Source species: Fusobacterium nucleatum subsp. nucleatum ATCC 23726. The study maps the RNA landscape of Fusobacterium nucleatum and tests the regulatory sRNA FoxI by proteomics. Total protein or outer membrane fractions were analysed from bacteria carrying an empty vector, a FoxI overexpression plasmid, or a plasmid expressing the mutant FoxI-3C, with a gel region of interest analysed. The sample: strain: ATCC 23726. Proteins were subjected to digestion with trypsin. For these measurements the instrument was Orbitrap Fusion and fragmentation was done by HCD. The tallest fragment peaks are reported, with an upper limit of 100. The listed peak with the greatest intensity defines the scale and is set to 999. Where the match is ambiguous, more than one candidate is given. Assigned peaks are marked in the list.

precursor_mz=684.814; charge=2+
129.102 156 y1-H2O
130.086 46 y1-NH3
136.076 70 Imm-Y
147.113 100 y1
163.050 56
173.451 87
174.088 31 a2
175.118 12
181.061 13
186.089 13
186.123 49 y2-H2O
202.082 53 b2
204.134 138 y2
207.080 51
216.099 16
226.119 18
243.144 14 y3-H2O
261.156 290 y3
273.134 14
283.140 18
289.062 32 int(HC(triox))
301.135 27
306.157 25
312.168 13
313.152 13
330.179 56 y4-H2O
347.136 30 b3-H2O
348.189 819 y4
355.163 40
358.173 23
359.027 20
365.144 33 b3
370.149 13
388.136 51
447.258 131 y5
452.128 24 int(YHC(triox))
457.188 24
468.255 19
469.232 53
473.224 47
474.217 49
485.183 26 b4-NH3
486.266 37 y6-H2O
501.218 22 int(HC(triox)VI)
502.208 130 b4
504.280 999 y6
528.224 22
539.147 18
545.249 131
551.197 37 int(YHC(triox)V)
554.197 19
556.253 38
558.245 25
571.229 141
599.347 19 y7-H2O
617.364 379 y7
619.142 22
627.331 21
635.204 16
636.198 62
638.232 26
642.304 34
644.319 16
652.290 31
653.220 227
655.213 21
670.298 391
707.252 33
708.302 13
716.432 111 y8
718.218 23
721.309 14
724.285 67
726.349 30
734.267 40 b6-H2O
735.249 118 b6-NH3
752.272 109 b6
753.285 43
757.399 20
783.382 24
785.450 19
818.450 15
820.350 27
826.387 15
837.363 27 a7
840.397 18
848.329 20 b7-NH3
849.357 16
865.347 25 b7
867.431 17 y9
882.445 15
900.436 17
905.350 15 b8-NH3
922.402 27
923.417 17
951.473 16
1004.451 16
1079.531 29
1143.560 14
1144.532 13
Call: NSYHC(triox)VIGVSGGK
Certainty: very likely, 90%
Also possible: none in contention
Molecular formula: C56H89N17O21S; Bonds covered: 11 of 12; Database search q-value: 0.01; Neutral mass: 1367.613 Da; Order not fixed by the main ion series: N1-S2